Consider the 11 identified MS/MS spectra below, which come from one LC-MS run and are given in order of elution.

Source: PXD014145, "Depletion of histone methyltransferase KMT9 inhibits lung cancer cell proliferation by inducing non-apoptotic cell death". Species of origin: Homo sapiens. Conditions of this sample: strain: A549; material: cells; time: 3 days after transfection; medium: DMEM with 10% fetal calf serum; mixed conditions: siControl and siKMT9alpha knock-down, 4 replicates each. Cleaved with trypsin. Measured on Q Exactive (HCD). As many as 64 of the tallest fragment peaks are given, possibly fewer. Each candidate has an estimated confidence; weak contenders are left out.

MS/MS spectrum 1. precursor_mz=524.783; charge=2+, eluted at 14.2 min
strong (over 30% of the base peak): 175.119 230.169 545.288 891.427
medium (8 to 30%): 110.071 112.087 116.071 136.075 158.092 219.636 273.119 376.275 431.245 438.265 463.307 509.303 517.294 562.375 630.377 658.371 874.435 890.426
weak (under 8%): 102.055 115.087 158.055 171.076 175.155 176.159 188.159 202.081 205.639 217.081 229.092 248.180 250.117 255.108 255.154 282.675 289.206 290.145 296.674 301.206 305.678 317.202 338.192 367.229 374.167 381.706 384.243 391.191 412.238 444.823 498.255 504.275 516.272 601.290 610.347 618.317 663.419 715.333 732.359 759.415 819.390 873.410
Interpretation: [TMT6plex]-SNNLTDR 99%
Explained peaks: 175.12 (y1), 290.15 (y2), 391.19 (y3), 504.28 (y4), 618.32 (y5), 732.36 (y6), 317.20 (b1), 431.25 (b2), 545.29 (b3), 658.37 (b4), 759.42 (b5), 874.44 (b6), 158.09 (y1-NH3), 273.12 (y2-NH3), 374.17 (y3-NH3), 601.29 (y5-NH3), 715.33 (y6-NH3), 289.21 (a1), 517.29 (a3), 630.38 (a4), 516.27 (precursor-NH3 2+), 217.08 (int TD), 229.09 (int NN), 112.09 (immonium R-NH3), 230.17 (whole tag)

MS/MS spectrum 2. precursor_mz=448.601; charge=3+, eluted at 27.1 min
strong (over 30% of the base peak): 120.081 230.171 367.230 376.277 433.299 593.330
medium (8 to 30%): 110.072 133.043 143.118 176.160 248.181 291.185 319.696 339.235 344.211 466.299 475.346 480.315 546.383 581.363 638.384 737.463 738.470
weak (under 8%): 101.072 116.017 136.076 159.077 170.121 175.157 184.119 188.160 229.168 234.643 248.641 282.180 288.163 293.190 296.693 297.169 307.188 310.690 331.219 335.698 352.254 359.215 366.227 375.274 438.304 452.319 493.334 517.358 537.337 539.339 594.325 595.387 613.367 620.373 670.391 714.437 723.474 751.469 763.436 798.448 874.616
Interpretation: [TMT6plex]-HITGLC[Carbamidomethyl]GK[TMT6plex] 99%
Explained peaks: 376.28 (y1), 433.30 (y2), 593.33 (y3), 297.17 (y3 2+), 763.44 (y5), 367.23 (b1), 184.12 (b1 2+), 480.32 (b2), 581.36 (b3), 291.19 (b3 2+), 638.38 (b4), 319.70 (b4 2+), 751.47 (b5), 282.18 (b3-H2O 2+), 620.37 (b4-H2O), 310.69 (b4-H2O 2+), 339.24 (a1), 452.32 (a2), 723.47 (a5), 159.08 (int TG), 110.07 (immonium H), 133.04 (immonium C(cam)), 230.17 (whole tag)

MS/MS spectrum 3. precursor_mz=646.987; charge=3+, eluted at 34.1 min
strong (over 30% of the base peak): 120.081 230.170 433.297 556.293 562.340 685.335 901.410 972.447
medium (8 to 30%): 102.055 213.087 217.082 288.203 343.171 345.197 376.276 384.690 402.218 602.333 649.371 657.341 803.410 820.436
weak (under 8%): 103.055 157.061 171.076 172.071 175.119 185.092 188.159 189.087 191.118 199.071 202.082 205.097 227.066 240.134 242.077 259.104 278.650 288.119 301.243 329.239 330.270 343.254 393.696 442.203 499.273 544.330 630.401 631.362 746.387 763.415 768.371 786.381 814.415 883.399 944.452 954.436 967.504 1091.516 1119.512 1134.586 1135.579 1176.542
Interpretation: [TMT6plex]-DGPGETDAFGNSEGK[TMT6plex] 99%
Explained peaks: 376.28 (y1), 433.30 (y2), 562.34 (y3), 649.37 (y4), 763.42 (y5), 820.44 (y6), 967.50 (y7), 345.20 (b1), 402.22 (b2), 499.27 (b3), 556.29 (b4), 685.34 (b5), 786.38 (b6), 901.41 (b7), 972.45 (b8), 1119.51 (b9), 1176.54 (b10), 544.33 (y3-H2O), 631.36 (y4-H2O), 746.39 (y5-NH3), 803.41 (y6-NH3), 768.37 (b6-H2O), 883.40 (b7-H2O), 954.44 (b8-H2O), 657.34 (a5), 944.45 (a8), 1091.52 (a9), 172.07 (int GN), 189.09 (int TD-CO), 199.07 (int TD-H2O), 202.08 (int NS), 205.10 (int FG), 217.08 (int TD), 259.10 (int GNS), 288.12 (int GET), 102.06 (immonium E), 120.08 (immonium F), 230.17 (whole tag)

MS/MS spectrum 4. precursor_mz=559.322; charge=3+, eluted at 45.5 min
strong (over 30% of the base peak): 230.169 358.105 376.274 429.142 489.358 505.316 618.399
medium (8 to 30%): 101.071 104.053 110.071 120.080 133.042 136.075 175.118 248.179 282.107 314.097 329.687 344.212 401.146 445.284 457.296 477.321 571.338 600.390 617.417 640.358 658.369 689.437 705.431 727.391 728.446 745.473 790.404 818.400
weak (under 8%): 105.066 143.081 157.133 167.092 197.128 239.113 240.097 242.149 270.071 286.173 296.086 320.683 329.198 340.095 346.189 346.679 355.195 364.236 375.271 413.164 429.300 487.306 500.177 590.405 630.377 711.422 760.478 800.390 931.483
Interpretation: [TMT6plex]-NLNSC[Carbamidomethyl]LQQLK[TMT6plex] 99%
Explained peaks: 376.27 (y1), 489.36 (y2), 617.42 (y3), 745.47 (y4), 344.21 (b1), 457.30 (b2), 571.34 (b3), 658.37 (b4), 818.40 (b5), 931.48 (b6), 600.39 (y3-NH3), 728.45 (y4-NH3), 640.36 (b4-H2O), 800.39 (b5-H2O), 429.30 (a2), 630.38 (a4), 790.40 (a5), 101.07 (immonium Q), 133.04 (immonium C(cam)), 230.17 (whole tag)

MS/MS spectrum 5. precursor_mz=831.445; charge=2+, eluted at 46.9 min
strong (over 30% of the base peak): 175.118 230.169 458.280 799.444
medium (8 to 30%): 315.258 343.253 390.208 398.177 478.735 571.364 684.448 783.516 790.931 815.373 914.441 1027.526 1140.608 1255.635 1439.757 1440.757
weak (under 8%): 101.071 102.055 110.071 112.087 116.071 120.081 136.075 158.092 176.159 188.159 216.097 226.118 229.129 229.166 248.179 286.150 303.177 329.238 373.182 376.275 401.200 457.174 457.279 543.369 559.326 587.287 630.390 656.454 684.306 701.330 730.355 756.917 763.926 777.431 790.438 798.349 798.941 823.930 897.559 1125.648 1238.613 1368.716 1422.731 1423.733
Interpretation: [TMT6plex]-IDILVNNGGM[Oxidation]SQR 99%
Explained peaks: 175.12 (y1), 303.18 (y2), 390.21 (y3), 343.25 (b1), 458.28 (b2), 571.36 (b3), 684.45 (b4), 783.52 (b5), 897.56 (b6), 1125.65 (b9), 158.09 (y1-NH3), 286.15 (y2-NH3), 373.18 (y3-NH3), 587.29 (y6-CH4SO), 701.33 (y7-CH4SO), 815.37 (y8-CH4SO), 914.44 (y9-CH4SO), 1027.53 (y10-CH4SO), 1140.61 (y11-CH4SO), 1255.64 (y12-CH4SO), 315.26 (a1), 543.37 (a3), 656.45 (a4), 799.44 (precursor-CH4SO 2+), 101.07 (immonium Q), 112.09 (immonium R-NH3), 230.17 (whole tag)

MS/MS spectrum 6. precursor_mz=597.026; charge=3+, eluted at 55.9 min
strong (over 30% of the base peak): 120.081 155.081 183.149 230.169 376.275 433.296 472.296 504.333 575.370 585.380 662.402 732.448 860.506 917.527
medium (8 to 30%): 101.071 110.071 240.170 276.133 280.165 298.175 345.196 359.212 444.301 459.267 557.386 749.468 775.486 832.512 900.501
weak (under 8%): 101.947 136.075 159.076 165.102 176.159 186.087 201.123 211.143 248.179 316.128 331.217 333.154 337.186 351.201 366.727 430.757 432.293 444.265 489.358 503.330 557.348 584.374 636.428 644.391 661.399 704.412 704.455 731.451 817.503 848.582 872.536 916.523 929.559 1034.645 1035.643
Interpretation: [TMT6plex]-EIIFQGPISAAGK[TMT6plex] 99%
Explained peaks: 376.28 (y1), 433.30 (y2), 504.33 (y3), 575.37 (y4), 662.40 (y5), 775.49 (y6), 872.54 (y7), 929.56 (y8), 359.21 (b1), 472.30 (b2), 585.38 (b3), 732.45 (b4), 860.51 (b5), 917.53 (b6), 644.39 (y5-H2O), 900.50 (b6-NH3), 331.22 (a1), 444.30 (a2), 557.39 (a3), 704.46 (a4), 832.51 (a5), 155.08 (int GP), 159.08 (int SA), 183.15 (int PI-CO), 186.09 (int QG), 201.12 (int IS), 211.14 (int PI), 276.13 (int FQ), 280.17 (int PIS-H2O), 298.18 (int PIS), 333.15 (int FQG), 101.07 (immonium Q), 120.08 (immonium F), 230.17 (whole tag)

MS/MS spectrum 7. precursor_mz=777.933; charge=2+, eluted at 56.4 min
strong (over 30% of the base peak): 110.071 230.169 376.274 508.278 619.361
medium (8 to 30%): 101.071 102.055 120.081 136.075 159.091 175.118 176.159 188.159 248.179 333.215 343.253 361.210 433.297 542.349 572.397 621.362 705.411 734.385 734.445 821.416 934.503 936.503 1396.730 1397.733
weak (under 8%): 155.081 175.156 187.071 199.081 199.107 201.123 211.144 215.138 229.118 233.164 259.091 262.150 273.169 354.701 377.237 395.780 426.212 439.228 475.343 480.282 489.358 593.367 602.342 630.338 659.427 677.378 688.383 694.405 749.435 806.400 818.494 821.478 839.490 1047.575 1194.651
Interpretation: [TMT6plex]-MFILSDGEGK[TMT6plex] 99%
Explained peaks: 376.27 (y1), 433.30 (y2), 619.36 (y4), 734.39 (y5), 821.42 (y6), 934.50 (y7), 1047.58 (y8), 1194.65 (y9), 361.21 (b1), 508.28 (b2), 621.36 (b3), 734.45 (b4), 821.48 (b5), 936.50 (b6), 333.22 (a1), 480.28 (a2), 593.37 (a3), 187.07 (int GE), 201.12 (int LS), 102.06 (immonium E), 120.08 (immonium F), 230.17 (whole tag)

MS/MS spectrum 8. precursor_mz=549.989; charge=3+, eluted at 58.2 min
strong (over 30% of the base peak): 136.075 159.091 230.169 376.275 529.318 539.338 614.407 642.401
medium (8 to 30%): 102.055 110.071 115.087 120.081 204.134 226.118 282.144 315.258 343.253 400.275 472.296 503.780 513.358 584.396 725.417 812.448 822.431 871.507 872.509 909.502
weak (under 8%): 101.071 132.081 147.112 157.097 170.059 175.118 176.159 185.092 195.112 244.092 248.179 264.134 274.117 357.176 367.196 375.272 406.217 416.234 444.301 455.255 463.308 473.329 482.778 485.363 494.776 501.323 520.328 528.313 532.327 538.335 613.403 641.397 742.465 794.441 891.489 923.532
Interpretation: [TMT6plex]-LEGLPPSWYK[TMT6plex] 99%
Explained peaks: 376.28 (y1), 539.34 (y2), 725.42 (y3), 812.45 (y4), 909.50 (y5), 455.26 (y5 2+), 503.78 (y6 2+), 343.25 (b1), 472.30 (b2), 529.32 (b3), 642.40 (b4), 923.53 (b7), 794.44 (y4-H2O), 891.49 (y5-H2O), 494.78 (y6-H2O 2+), 315.26 (a1), 444.30 (a2), 501.32 (a3), 614.41 (a4), 157.10 (int PS-CO), 185.09 (int PS), 195.11 (int PP), 264.13 (int PPS-H2O), 274.12 (int SW), 282.14 (int PPS), 102.06 (immonium E), 136.08 (immonium Y), 159.09 (immonium W), 230.17 (whole tag)

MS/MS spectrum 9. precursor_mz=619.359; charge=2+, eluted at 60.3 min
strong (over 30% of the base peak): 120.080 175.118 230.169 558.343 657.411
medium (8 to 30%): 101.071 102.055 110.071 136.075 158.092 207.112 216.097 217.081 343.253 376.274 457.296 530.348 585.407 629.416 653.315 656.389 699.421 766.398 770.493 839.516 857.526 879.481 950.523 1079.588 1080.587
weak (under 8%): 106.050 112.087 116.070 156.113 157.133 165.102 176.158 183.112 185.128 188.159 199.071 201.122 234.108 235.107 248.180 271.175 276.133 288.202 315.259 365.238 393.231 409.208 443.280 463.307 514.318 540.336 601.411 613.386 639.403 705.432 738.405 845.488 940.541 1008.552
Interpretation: [TMT6plex]-YMELLALR 90%
Explained peaks: 175.12 (y1), 288.20 (y2), 585.41 (y5), 845.49 (y7), 393.23 (b1), 653.32 (b3), 766.40 (b4), 879.48 (b5), 950.52 (b6), 158.09 (y1-NH3), 271.18 (y2-NH3), 365.24 (a1), 738.41 (a4), 102.06 (immonium E), 112.09 (immonium R-NH3), 136.08 (immonium Y), 230.17 (whole tag)
Further peaks fit a co-eluting peptide: [TMT6plex]-INTVISFQS (2+, m/z 619.35): 106.05 (y1), 234.11 (y2), 457.30 (b2), 558.34 (b3), 657.41 (b4), 770.49 (b5), 857.53 (b6)

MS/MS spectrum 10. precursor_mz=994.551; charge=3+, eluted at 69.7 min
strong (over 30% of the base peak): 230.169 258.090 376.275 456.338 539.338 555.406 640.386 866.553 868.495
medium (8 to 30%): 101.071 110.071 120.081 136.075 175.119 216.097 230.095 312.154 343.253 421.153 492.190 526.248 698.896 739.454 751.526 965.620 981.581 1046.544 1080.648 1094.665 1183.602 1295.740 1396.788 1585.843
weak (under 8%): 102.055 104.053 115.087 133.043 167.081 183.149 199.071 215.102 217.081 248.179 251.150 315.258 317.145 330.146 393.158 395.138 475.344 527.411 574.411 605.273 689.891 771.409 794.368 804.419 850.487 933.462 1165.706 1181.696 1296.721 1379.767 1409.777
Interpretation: [TMT6plex]-LLVPVDVDTNTPC[Carbamidomethyl]YALLEVTYK[TMT6plex] 99%
Explained peaks: 376.28 (y1), 539.34 (y2), 640.39 (y3), 739.45 (y4), 868.50 (y5), 981.58 (y6), 1094.67 (y7), 1165.71 (y8), 1585.84 (y11), 343.25 (b1), 456.34 (b2), 555.41 (b3), 751.53 (b5), 866.55 (b6), 965.62 (b7), 1080.65 (b8), 1181.70 (b9), 1295.74 (b10), 1396.79 (b11), 850.49 (y5-H2O), 1379.77 (b11-NH3), 315.26 (a1), 527.41 (a3), 199.07 (int DT-H2O), 215.10 (int VD), 216.10 (int TN), 217.08 (int DT), 230.10 (int PC[Carbamidomethyl]-CO), 258.09 (int PC[Carbamidomethyl]), 312.15 (int PVD), 317.15 (int TNT), 395.14 (int C[Carbamidomethyl]YA), 421.15 (int PC[Carbamidomethyl]Y), 492.19 (int PC[Carbamidomethyl]YA), 526.25 (int PVDVD), 605.27 (int PC[Carbamidomethyl]YAL), 102.06 (immonium E), 133.04 (immonium C(cam)), 136.08 (immonium Y), 230.17 (whole tag)

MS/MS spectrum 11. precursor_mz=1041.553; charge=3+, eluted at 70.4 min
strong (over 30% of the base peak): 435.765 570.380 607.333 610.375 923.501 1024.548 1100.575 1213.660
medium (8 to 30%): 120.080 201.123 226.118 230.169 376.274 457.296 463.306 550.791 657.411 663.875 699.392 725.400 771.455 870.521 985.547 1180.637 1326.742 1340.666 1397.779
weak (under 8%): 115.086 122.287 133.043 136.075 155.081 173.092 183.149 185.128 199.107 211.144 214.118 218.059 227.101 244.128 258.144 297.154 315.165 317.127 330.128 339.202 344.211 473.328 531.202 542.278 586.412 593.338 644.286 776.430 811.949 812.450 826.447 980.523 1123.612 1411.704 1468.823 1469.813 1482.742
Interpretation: [TMT6plex]-NILSNVDDILAATAAAC[Carbamidomethyl]GVTPTDFSK[TMT6plex] 99%
Explained peaks: 376.27 (y1), 463.31 (y2), 610.38 (y3), 725.40 (y4), 826.45 (y5), 923.50 (y6), 1024.55 (y7), 1123.61 (y8), 1180.64 (y9), 1340.67 (y10), 1411.70 (y11), 1482.74 (y12), 344.21 (b1), 457.30 (b2), 570.38 (b3), 657.41 (b4), 771.46 (b5), 870.52 (b6), 985.55 (b7), 1100.58 (b8), 1213.66 (b9), 1326.74 (b10), 1397.78 (b11), 1468.82 (b12), 155.08 (int AT-H2O), 173.09 (int AT), 185.13 (int LA), 199.11 (int TP), 201.12 (int LS), 214.12 (int NV), 218.06 (int C[Carbamidomethyl]G), 226.12 (int AAT-H2O), 244.13 (int AAT), 258.14 (int GVT), 297.15 (int LSN-H2O), 315.17 (int LSN), 317.13 (int C[Carbamidomethyl]GV), 330.13 (int VDD), 120.08 (immonium F), 133.04 (immonium C(cam)), 230.17 (whole tag)